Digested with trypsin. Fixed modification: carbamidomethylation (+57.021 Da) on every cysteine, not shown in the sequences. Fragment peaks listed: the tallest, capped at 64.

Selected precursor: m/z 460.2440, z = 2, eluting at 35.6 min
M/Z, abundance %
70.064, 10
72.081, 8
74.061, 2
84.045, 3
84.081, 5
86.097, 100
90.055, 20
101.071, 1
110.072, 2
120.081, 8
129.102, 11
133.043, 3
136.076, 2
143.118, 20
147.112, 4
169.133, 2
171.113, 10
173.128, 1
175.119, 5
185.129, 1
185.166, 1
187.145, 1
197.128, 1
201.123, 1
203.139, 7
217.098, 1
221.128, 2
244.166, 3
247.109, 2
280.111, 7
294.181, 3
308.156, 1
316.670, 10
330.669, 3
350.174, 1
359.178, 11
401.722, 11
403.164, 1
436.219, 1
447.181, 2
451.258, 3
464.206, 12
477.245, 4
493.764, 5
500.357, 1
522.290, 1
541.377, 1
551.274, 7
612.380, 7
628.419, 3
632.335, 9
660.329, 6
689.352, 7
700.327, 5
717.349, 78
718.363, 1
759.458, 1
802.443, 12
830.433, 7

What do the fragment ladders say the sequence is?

Precursor record: m/z 460.2440 | charge 2+ | neutral mass 918.473 Da.

y series from the C-terminal end, starting value H2O + H+ (19.018):
y1 90.055: +71.037 = A
y2 203.139: +113.084 = L/I
y(n) 612.380: +409.241 = a gap that this step does not resolve
y(n) 759.458: +147.078 = F
From the final y ion to the full peptide (MH+): 160.02 = C(+57.02)

From the N-terminus, the b series, with one proton (1.007) as its origin:
b(n) 464.206: +463.199 = a gap that this step does not resolve
b(n) 660.329: +196.123 = a gap that could be P + V
b(n) 717.349: +57.020 = G
b(n) 830.433: +113.084 = L/I
From the final b ion to the full peptide (MH+, water subtracted): 71.04 = A

b 464.206 plus y 612.380 differs from the neutral mass plus two protons by 156.10 = R

Result: CFR{196.123}GLA, incomplete where a mass is shown. Mass does not tell L from I, so L stands for either.

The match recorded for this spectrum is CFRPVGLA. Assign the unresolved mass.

PV accounts for the 196.123 gap (calc. 196.121).
The whole peptide comes to 918.475 Da, against 918.473 measured.

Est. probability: 0.99
Ion assignments:
  70.06 imm. P
  72.08 imm. V
  86.10 imm. L/I
  90.06 y1
  120.08 imm. F
  133.04 a1
  143.12 int GL-CO
  169.13 int PV-CO
  171.11 int GL
  185.13 y2-H2O
  197.13 int PV
  203.14 y2
  280.11 a2
  330.67 b5²⁺
  350.17 b6-H2O²⁺
  359.18 b6²⁺
  447.18 b3-NH3
  464.21 b3
  612.38 y6
  632.34 a5
  660.33 b5
  689.35 a6
  700.33 b6-NH3
  717.35 b6
  759.46 y7
  802.44 a7
  830.43 b7